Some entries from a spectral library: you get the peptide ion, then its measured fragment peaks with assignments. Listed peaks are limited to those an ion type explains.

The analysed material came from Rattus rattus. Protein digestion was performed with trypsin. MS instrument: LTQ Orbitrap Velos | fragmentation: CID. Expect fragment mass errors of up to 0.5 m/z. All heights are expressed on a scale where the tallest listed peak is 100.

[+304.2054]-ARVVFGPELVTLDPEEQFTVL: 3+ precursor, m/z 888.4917
(637.5,30) = b9^2+,
(687.0,100) = b10^2+,
(728.5,14) = b11-H2O^2+,
(737.3,10) = b11^2+,
(785.0,52) = b12-H2O^2+,
(794.1,83) = b12^2+,
(851.5,57) = b13^2+,
(962.2,16) = y8,
(963.2,12) = y8 isotope,
(964.4,13) = b15^2+,
(1029.0,14) = b16^2+,
(1077.1,44) = y9,
(1093.0,12) = b17^2+,
(1166.5,5) = b18^2+,
(1208.2,17) = b19-H2O^2+,
(1217.1,7) = b19^2+,
(1291.6,34) = y11,
(1292.8,17) = y11 isotope
ID confidence: near certain, 99%